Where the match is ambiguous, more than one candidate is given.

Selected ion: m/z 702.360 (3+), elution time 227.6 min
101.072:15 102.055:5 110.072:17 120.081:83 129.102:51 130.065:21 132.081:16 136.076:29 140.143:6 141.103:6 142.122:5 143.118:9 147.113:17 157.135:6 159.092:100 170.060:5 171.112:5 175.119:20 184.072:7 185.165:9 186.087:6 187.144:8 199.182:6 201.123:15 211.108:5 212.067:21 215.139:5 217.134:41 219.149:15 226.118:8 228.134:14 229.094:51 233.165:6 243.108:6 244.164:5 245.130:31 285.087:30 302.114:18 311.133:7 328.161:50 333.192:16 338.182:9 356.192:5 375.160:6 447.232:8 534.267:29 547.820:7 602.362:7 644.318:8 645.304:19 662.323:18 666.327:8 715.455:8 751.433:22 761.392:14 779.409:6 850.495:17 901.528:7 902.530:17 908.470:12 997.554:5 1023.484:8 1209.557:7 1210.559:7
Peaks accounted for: y1 +K (147.113), y2 +W (333.192), y3 +N (447.232), y4 +S (534.267), y5 +Q (662.323), y6 +V (761.392), y7 +F (908.470), y8 +D (1023.484), y9 +W (1209.557), b2 +NN (229.094), b3 +V (328.161), y1-H2O (129.102), y5-H2O (644.318), y5-NH3 (645.304), b2-NH3 (212.067), b3-NH3 (311.133), b7-NH3 (666.327), b8-NH3 (779.409), int IG-CO (143.118), int IG (171.112), int GQ (186.087), int VQ (228.134), int GQG (243.108), int WD (302.114), int IGQG (356.192), immonium Q (101.072), immonium F (120.081), immonium W (159.092), y9 M+1 (1210.559)
Candidate peptides:
- NNVIGQGLVWDFVQSNWK picked at isotope +1	0.90
PTMs: none
Molecular formula: C97H142N26O27
Matched intensity: 59%
Order not shown by the fragments: I4-V9

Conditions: The biological source of the sample is Homo sapiens. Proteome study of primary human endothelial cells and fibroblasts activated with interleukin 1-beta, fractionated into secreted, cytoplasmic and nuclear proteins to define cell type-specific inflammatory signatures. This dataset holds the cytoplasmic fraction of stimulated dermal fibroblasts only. Recorded for this sample: material: primary fibroblasts; treatment: interleukin 1-beta; extract: cytoplasmic fraction; method: Q Exactive, data-dependent, label-free. Method used for fragmentation: HCD.